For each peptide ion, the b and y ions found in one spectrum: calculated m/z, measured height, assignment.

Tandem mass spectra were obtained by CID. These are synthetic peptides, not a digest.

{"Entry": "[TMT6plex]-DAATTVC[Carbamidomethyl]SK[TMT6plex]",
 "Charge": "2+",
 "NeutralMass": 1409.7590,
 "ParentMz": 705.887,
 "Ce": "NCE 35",
 "mz_values": [689.367,623.338,345.197,376.276,924.502,487.271,416.234,823.455,1066.576,995.539,588.319,722.407,463.308,788.435,948.466,1035.498,533.792,462.755,498.273,412.231],
 "intensity_values": [100,87,63,60,57,52,47,47,41,38,36,36,34,26,15,8,4,3,2,1],
 "ann": ["b(5)","y(3)","b(1)","y(1)","y(6)","b(3)","b(2)","y(5)","y(8)","y(7)","b(4)","y(4)","y(2)","b(6)","b(7)","b(8)","y(8)(2+)","y(6)(2+)","y(7)(2+)","y(5)(2+)"]}

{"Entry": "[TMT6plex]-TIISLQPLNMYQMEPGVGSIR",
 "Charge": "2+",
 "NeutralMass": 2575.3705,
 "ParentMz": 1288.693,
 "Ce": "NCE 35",
 "mz_values": [1691.824,885.561,685.399,1236.604,644.418,557.386,757.502,1891.986,444.302,1819.883,1481.688,1073.541,1340.781,1367.645,1209.740,814.442,945.482,1095.698,1503.844,1631.903,1932.967,1594.772,1762.943,1010.503,1067.045,1123.587,846.416,982.613,432.257,588.346,531.325,684.326,741.347,910.445,966.987],
 "intensity_values": [100,61,43,29,23,21,17,17,16,15,12,11,10,10,9,8,8,7,7,7,7,6,6,5,5,5,4,4,3,3,2,2,2,2,2],
 "ann": ["y(15)","b(6)","y(7)","y(11)","b(4)","b(3)","b(5)","b(14)","b(2)","y(16)","y(13)","y(10)","b(10)","y(12)","b(9)","y(8)","y(9)","b(8)","b(11)","b(12)","y(17)","y(14)","b(13)","y(18)(2+)","y(19)(2+)","y(20)(2+)","y(15)(2+)","b(7)","y(4)","y(6)","y(5)","y(12)(2+)","y(13)(2+)","y(16)(2+)","y(17)(2+)"]}

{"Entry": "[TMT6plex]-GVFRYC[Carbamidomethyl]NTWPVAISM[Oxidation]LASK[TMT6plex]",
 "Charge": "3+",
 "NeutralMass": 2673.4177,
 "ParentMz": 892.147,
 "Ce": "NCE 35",
 "mz_values": [840.930,805.411,707.350,940.988,463.308,534.345,647.429,897.472,1071.047,376.276,1106.566,1261.739,1413.693,614.311,881.496,1014.505,1227.614,1065.618,755.877,794.464,831.958,994.580,1150.082,631.373,689.430,852.493,506.765,533.328,724.413,993.505,1164.686,1194.624,1609.815],
 "intensity_values": [100,87,65,57,39,39,35,35,35,30,30,30,26,22,22,22,22,17,13,13,13,13,13,9,9,9,4,4,4,4,4,4,4],
 "ann": ["b(12)(2+)","b(11)(2+)","b(9)(2+)","b(14)(2+)","y(2)","y(3)","y(4)","b(13)(2+)","b(16)(2+)","y(1)","b(17)(2+)","y(10)","b(9)","b(8)(2+)","y(6)","b(15)(2+)","b(8)","y(8)","b(10)(2+)","y(5)","y(13)(2+)","y(7)","b(18)(2+)","y(10)(2+)","b(4)","b(5)","b(6)(2+)","b(3)","y(11)(2+)","y(15)(2+)","y(9)","y(18)(2+)","b(11)"]}

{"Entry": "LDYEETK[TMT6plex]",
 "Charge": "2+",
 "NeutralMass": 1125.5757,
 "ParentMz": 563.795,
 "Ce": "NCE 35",
 "mz_values": [477.323,606.366,449.740,376.276,650.267,521.224,735.409,751.314,392.182,898.472,229.118,507.253,1013.499],
 "intensity_values": [100,83,68,58,42,36,31,22,12,12,4,2,2],
 "ann": ["y(2)","y(3)","y(5)(2+)","y(1)","b(5)","b(4)","y(4)","b(6)","b(3)","y(5)","b(2)","y(6)(2+)","y(6)"]}

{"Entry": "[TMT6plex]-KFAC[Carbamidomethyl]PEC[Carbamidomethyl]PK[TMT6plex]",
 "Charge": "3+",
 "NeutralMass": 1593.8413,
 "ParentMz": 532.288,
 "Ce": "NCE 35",
 "mz_values": [430.231,561.767,473.328,736.401,510.246,481.752,633.359,859.455,368.704,317.183,376.276,576.371,505.334,417.231,237.168,288.689,962.497,179.636,545.765,610.294,619.299,762.402,358.265,833.454,1122.527],
 "intensity_values": [100,96,56,47,44,30,18,16,14,12,12,12,11,6,4,4,4,2,2,2,2,2,1,1,1],
 "ann": ["y(5)(2+)","b(7)(2+)","y(2)","b(4)","y(6)(2+)","b(6)(2+)","y(3)","y(5)","b(4)(2+)","y(3)(2+)","y(1)","b(3)","b(2)","b(5)(2+)","y(2)(2+)","b(3)(2+)","b(6)","b(1)(2+)","y(7)(2+)","b(8)(2+)","y(8)(2+)","y(4)","b(1)","b(5)","b(7)"]}

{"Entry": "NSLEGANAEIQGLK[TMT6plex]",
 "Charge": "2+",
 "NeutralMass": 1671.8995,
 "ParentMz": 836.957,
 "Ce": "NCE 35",
 "mz_values": [674.440,546.381,376.276,787.524,916.567,1101.646,1229.705,987.604,1297.638,736.420,1127.533,679.878,999.474,757.348,489.360,886.390,686.310,1172.684,1184.554,444.209,572.267,315.166,779.936,1358.748,615.356,501.230,551.327],
 "intensity_values": [100,99,82,74,73,55,43,41,35,33,32,28,25,24,19,19,14,13,13,11,10,9,9,9,5,2,1],
 "ann": ["y(4)","y(3)","y(1)","y(5)","y(6)","y(8)","y(10)","y(7)","b(13)","y(12)(2+)","b(11)","y(11)(2+)","b(10)","b(8)","y(2)","b(9)","b(7)","y(9)","b(12)","b(4)","b(6)","b(3)","y(13)(2+)","y(11)","y(10)(2+)","b(5)","y(8)(2+)"]}

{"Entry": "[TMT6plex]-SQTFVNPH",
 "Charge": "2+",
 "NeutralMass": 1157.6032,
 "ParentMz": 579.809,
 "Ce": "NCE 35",
 "mz_values": [906.488,792.445,253.130,693.377,546.308,367.172,445.261,466.241,1003.541,613.309],
 "intensity_values": [100,31,29,18,5,4,3,3,2,1],
 "ann": ["b(6)","b(5)","y(2)","b(4)","b(3)","y(3)","b(2)","y(4)","b(7)","y(5)"]}

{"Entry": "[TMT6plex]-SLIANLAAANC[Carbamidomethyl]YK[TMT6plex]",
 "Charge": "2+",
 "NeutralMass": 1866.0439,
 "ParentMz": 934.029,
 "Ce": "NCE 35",
 "mz_values": [1026.524,841.534,1324.688,955.487,912.572,884.450,813.413,543.370,728.450,1253.651,430.286,983.609,614.407,1139.608,1054.646,1437.772,699.370,376.276,317.202,539.339,1168.689,1550.856,1491.783,1328.719,775.932],
 "intensity_values": [100,85,81,80,74,71,66,65,58,55,50,48,45,35,32,26,25,19,18,17,13,13,11,9,1],
 "ann": ["y(7)","b(6)","y(10)","y(6)","b(7)","y(5)","y(4)","b(3)","b(5)","y(9)","b(2)","b(8)","b(4)","y(8)","b(9)","y(11)","y(3)","y(1)","b(1)","y(2)","b(10)","y(12)","b(12)","b(11)","y(12)(2+)"]}

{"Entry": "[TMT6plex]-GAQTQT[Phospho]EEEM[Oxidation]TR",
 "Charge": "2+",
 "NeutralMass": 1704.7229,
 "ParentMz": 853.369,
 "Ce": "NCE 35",
 "mz_values": [810.330,1154.493,552.245,681.287,715.394,486.287,1283.535,423.202,1025.450,587.335,1220.450,358.229,991.344,287.192,1430.571,560.205,710.277,1419.546,276.167,1531.619,405.669,896.408],
 "intensity_values": [100,32,31,30,30,20,20,17,13,12,10,9,7,5,4,3,3,3,2,2,1,1],
 "ann": ["y(6)","b(8)","y(4)","y(5)","b(5)","b(3)","b(9)","y(3)","b(7)","b(4)","y(9)","b(2)","y(7)","b(1)","b(10)","y(8)(2+)","y(11)(2+)","y(11)","y(2)","b(11)","y(6)(2+)","b(6)"]}

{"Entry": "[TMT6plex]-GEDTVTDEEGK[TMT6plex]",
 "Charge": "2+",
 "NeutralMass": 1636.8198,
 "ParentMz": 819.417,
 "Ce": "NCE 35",
 "mz_values": [531.261,691.382,947.452,1107.573,433.297,907.457,1205.537,731.377,562.340,632.309,1076.495,416.234,1222.600,1006.525,806.409,376.276,832.425,287.192,1262.559,503.766,676.325,1351.643,554.290],
 "intensity_values": [100,93,93,86,41,39,28,24,23,20,20,15,14,12,11,5,5,4,4,2,2,2,1],
 "ann": ["b(3)","y(4)","b(7)","y(8)","y(2)","y(6)","b(9)","b(5)","y(3)","b(4)","b(8)","b(2)","y(9)","y(7)","y(5)","y(1)","b(6)","b(1)","b(10)","y(7)(2+)","y(10)(2+)","y(10)","y(8)(2+)"]}

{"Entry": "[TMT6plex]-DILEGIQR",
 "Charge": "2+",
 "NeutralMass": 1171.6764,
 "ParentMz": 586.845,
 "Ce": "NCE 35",
 "mz_values": [473.283,700.408,757.429,870.513,828.494,571.365,345.197,998.572,458.281,715.410,602.326,175.119,303.178,416.262],
 "intensity_values": [100,96,54,53,51,48,44,33,31,28,12,7,3,1],
 "ann": ["y(4)","b(4)","b(5)","b(6)","y(7)","b(3)","b(1)","b(7)","b(2)","y(6)","y(5)","y(1)","y(2)","y(3)"]}

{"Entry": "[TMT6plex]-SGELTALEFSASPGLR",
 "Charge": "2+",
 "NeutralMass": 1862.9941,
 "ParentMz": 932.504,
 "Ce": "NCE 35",
 "mz_values": [834.447,1030.562,503.266,901.519,788.435,1248.658,1147.611,1361.742,963.489,1076.573,717.398,1422.731,616.350,1177.630,687.378,442.277,1547.806,1264.662,529.309,1689.890,600.346,1335.699,374.224,317.202,1490.785,1576.806,745.896,288.203,345.224],
 "intensity_values": [100,95,87,79,70,70,61,60,54,51,48,45,44,34,30,29,28,19,18,15,14,14,10,9,7,4,2,1,1],
 "ann": ["y(8)","b(8)","b(3)","b(7)","b(6)","y(12)","y(11)","y(13)","y(9)","y(10)","b(5)","b(12)","b(4)","b(9)","y(7)","y(4)","y(15)","b(10)","y(5)","b(15)","y(6)","b(11)","b(2)","b(1)","y(14)","b(14)","y(14)(2+)","y(2)","y(3)"]}